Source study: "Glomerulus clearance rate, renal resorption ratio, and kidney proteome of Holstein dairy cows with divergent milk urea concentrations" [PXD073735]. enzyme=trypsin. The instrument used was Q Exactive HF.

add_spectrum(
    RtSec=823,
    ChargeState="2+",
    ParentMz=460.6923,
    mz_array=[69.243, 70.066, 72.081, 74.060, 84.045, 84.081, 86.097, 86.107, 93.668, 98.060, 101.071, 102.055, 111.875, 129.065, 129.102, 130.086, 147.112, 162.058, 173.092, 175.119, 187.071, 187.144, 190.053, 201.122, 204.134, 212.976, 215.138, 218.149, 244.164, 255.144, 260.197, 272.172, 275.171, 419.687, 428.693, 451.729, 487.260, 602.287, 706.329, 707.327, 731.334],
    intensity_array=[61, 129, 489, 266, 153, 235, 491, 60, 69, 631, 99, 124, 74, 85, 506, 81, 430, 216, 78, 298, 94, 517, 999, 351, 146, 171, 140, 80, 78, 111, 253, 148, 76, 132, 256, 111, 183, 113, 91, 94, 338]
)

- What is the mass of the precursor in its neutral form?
  919.370 Da [(m/z − 1.00728) × 2].

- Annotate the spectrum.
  {"190.05": "b(1)", "731.33": "y(6)", "175.12": "y(1)", "74.06": "imm T", "428.69": "precursor-CH4SO 2+", "162.06": "a(1)", "487.26": "y(4)", "84.05": "imm E-H2O", "272.17": "y(2)", "70.07": "imm P", "102.06": "imm E", "602.29": "y(5)", "255.14": "y(2)-NH3"}

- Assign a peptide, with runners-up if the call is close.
  [Acetyl]-M[Oxidation]EDNTPR (0.99)

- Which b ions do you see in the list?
  b1.